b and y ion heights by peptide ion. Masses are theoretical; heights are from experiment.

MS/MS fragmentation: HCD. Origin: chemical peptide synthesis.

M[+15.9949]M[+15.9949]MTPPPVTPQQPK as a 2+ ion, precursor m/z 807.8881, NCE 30
<peaks>
(147.113,2) (y1+),
(244.166,15) (y2+),
(295.078,28) (b2+),
(426.119,15) (b3+),
(447.756,1) (y8++),
(496.282,4) (y9++),
(527.166,25) (b4+),
(544.809,14) (y10++),
(597.336,17) (y5+),
(698.383,4) (y6+),
(721.272,1) (b6+),
(894.504,8) (y8+),
(991.557,18) (y9+),
(1088.610,100) (y10+),
(1189.658,12) (y11+),
(1320.698,5) (y12+),
(1371.611,5) (b12+)
</peaks>

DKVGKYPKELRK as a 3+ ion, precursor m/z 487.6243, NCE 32
<peaks>
(147.113,3) (y1+),
(244.129,19) (b2+),
(337.221,3) (y5++),
(343.198,14) (b3+),
(385.748,23) (y6++),
(416.298,13) (y3+),
(467.279,18) (y7++),
(528.314,3) (b5+),
(531.327,6) (y8++),
(545.341,35) (y4+),
(559.838,59) (y9++),
(609.372,100) (y10++),
(673.436,14) (y5+),
(770.488,78) (y6+),
(933.552,19) (y7+)
</peaks>

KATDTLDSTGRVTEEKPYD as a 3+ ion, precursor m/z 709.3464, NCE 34
<peaks>
(200.139,18) (b2+),
(297.108,34) (y2+),
(301.187,5) (b3+),
(394.161,100) (y3+),
(416.214,11) (b4+),
(522.256,6) (y4+),
(573.791,2) (b11++),
(630.346,3) (b6+),
(651.298,3) (y5+),
(691.333,8) (y12++),
(738.370,5) (b14++),
(745.373,8) (b7+),
(748.847,3) (y13++),
(802.892,10) (b15++),
(805.389,3) (y14++),
(832.405,2) (b8+),
(855.913,5) (y15++),
(866.939,11) (b16++),
(963.950,6) (y17++),
(999.469,5) (y18++)
</peaks>

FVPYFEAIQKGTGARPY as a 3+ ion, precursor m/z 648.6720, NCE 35
<peaks>
(182.081,64) (y1+),
(247.144,10) (b2+),
(279.134,100) (y2+),
(489.262,5) (y9++),
(545.804,6) (y10++),
(563.294,8) (y5+),
(581.322,14) (y11++),
(612.327,4) (b10++),
(645.844,10) (y12++),
(664.341,8) (y6+),
(719.378,31) (y13++),
(719.872,18) (b13++),
(721.363,38) (y7+),
(755.390,14) (b14++),
(800.910,18) (y14++),
(849.458,32) (y8+),
(977.516,15) (y9+),
(1090.600,9) (y10+),
(1161.637,4) (y11+)
</peaks>

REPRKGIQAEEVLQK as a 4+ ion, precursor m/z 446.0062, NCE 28
<peaks>
(147.113,31) (y1+),
(194.631,4) (y3++),
(242.145,20) (b6+++),
(244.166,9) (y4++),
(270.156,6) (b4++),
(275.171,34) (y2+),
(286.151,100) (b2+),
(322.526,6) (b8+++),
(334.204,1) (b5++),
(346.205,10) (b9+++),
(362.714,7) (b6++),
(373.208,2) (y6++),
(388.255,76) (y3+),
(389.219,25) (b10+++),
(408.727,2) (y7++),
(419.256,18) (b7++),
(432.234,31) (b11+++),
(465.256,7) (b12+++),
(483.286,67) (b8++),
(487.324,62) (y4+),
(499.291,68) (y13+++),
(518.804,70) (b9++),
(539.305,7) (b4+),
(583.325,74) (b10++),
(616.366,84) (y5+),
(647.847,96) (b11++),
(697.381,34) (b12++),
(745.409,34) (y6+),
(753.923,12) (b13++),
(816.446,25) (y7+)
</peaks>

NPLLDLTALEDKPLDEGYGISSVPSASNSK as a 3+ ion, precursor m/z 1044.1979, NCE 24
<peaks>
(147.113,2) (y1+),
(212.103,11) (b2+),
(234.145,2) (y2+),
(325.187,28) (b3+),
(345.674,2) (y7++),
(348.188,2) (y3+),
(435.220,6) (y4+),
(438.271,17) (b4+),
(506.257,3) (y5+),
(553.298,14) (b5+),
(593.289,2) (y6+),
(648.825,2) (y13++),
(666.382,16) (b6+),
(690.342,100) (y7+),
(741.857,1) (y15++),
(767.430,12) (b7+),
(789.410,12) (y8+),
(799.371,1) (y16++),
(824.943,4) (b15++),
(838.467,7) (b8+),
(876.442,18) (y9+),
(889.465,5) (b16++),
(904.439,7) (y18++),
(917.975,10) (b17++),
(951.551,10) (b9+),
(963.474,54) (y10+),
(968.487,6) (y19++),
(999.507,8) (b18++),
(1026.000,8) (y20++),
(1028.018,18) (b19++),
(1076.558,9) (y11+),
(1080.594,6) (b10+),
(1084.560,12) (b20++),
(1090.521,12) (y21++),
(1128.076,6) (b21++),
(1133.580,23) (y12+),
(1147.063,15) (y22++),
(1182.582,16) (y23++),
(1195.620,4) (b11+),
(1221.126,2) (b23++),
(1233.106,20) (y24++),
(1289.648,7) (y25++),
(1296.643,3) (y13+),
(1323.715,5) (b12+),
(1347.161,27) (y26++),
(1348.687,3) (b26++),
(1353.664,5) (y14+),
(1403.703,13) (y27++),
(1460.245,3) (y28++),
(1482.707,3) (y15+),
(1533.852,2) (b14+),
(1648.879,1) (b15+),
(1777.922,2) (b16+),
(1807.871,2) (y18+),
(1834.943,1) (b17+)
</peaks>

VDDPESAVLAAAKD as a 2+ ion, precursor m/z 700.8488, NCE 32
<peaks>
(134.045,12) (y1+),
(215.103,51) (b2+),
(262.140,53) (y2+),
(330.130,56) (b3+),
(333.177,25) (y3+),
(404.214,39) (y4+),
(427.182,6) (b4+),
(475.251,50) (y5+),
(536.288,100) (y11++),
(588.335,44) (y6+),
(687.404,33) (y7+),
(714.294,19) (b7+),
(758.441,28) (y8+),
(813.362,9) (b8+),
(845.473,62) (y9+),
(974.515,43) (y10+),
(1071.568,79) (y11+),
(1186.595,22) (y12+),
(1301.622,27) (y13+)
</peaks>

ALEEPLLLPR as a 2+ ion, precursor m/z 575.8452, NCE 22
<peaks>
(185.128,42) (b2+),
(272.172,23) (y2+),
(314.171,22) (b3+),
(354.742,24) (y6++),
(385.256,25) (y3+),
(419.263,3) (y7++),
(443.214,38) (b4+),
(483.785,16) (y8++),
(498.340,7) (y4+),
(540.266,27) (b5+),
(611.424,4) (y5+),
(653.350,3) (b6+),
(708.477,100) (y6+),
(766.435,9) (b7+),
(837.519,24) (y7+),
(879.519,7) (b8+),
(966.562,34) (y8+)
</peaks>

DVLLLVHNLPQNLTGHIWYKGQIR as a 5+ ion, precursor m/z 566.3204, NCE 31
<peaks>
(175.119,30) (y1+),
(215.103,76) (b2+),
(288.203,6) (y2+),
(301.193,3) (y5++),
(328.187,24) (b3+),
(441.271,3) (b4+),
(453.582,6) (y11+++),
(473.283,39) (y4+),
(475.764,9) (y7++),
(491.277,9) (y12+++),
(529.291,6) (y13+++),
(532.306,12) (y8++),
(600.835,12) (y9++),
(601.378,18) (y5+),
(604.329,45) (y15+++),
(629.346,36) (y10++),
(679.870,100) (y11++),
(725.724,30) (y18+++),
(735.427,6) (b13++),
(736.412,36) (y12++),
(758.747,9) (y19+++),
(764.441,27) (y6+),
(793.434,70) (y13++),
(796.441,24) (y20+++),
(834.136,9) (y21+++),
(857.463,12) (y14++),
(904.525,6) (b8+),
(905.989,27) (y15++),
(950.521,48) (y7+),
(962.531,6) (y16++),
(1017.609,6) (b9+),
(1019.553,9) (y17++),
(1063.605,15) (y8+),
(1088.082,3) (y18++),
(1257.685,3) (y10+),
(1358.733,3) (y11+)
</peaks>

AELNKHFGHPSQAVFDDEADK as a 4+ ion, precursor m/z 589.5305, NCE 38
<peaks>
(147.113,41) (y1+),
(201.087,55) (b2+),
(262.140,52) (y2+),
(314.171,9) (b3+),
(333.177,50) (y3+),
(406.872,12) (b11+++),
(428.214,5) (b4+),
(449.558,10) (b12+++),
(462.219,32) (y4+),
(517.762,53) (b9++),
(566.288,10) (b10++),
(577.246,54) (y5+),
(609.804,39) (b11++),
(673.834,46) (b12++),
(692.273,68) (y6+),
(709.352,56) (b13++),
(758.886,8) (b14++),
(839.342,100) (y7+),
(897.458,8) (b8+),
(938.410,18) (y8+),
(1009.447,10) (y9+),
(1034.517,30) (b9+)
</peaks>